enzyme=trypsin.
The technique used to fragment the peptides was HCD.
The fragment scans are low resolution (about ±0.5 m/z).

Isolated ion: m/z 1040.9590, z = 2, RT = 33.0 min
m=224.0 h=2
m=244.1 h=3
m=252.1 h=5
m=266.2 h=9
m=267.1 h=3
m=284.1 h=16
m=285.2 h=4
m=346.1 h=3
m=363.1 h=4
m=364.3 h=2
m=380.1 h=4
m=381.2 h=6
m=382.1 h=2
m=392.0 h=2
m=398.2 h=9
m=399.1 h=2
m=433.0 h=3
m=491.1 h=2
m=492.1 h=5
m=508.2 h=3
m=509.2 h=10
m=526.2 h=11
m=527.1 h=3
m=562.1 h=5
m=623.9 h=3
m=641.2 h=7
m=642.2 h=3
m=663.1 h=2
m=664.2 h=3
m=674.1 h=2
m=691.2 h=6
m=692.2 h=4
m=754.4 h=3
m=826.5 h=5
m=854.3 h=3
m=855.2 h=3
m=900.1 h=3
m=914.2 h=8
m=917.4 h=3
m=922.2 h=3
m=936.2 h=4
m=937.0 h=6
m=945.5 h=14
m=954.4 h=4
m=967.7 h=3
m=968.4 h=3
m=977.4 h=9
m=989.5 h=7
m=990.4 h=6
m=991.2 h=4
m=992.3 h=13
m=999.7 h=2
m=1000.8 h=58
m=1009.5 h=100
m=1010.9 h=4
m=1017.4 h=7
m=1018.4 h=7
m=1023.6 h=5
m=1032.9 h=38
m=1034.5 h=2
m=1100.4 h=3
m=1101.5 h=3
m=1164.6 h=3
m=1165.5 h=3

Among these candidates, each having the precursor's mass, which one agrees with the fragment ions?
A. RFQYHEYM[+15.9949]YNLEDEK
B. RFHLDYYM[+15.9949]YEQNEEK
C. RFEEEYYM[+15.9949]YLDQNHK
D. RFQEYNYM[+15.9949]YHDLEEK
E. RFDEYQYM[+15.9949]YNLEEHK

C.

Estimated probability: 0.99
Peaks accounted for: 1032.9 [prec-NH3²⁺] | 284.1 [y2] | 526.2 [y4] | 509.2 [y4-NH3 or b7²⁺] | 266.2 [y2-H2O] | 398.2 [y3] | 1017.4 [b7] | 641.2 [y5] | 691.2 [b5] | 381.2 [y3-NH3] | 562.1 [b4] | 380.1 [y3-H2O] | 854.3 [b6] | 508.2 [y4-H2O] | 754.4 [y6] | 917.4 [y7] | 527.1 [y4+i] | 642.2 [y5+i] | 674.1 [b5-NH3] | 399.1 [y3+i]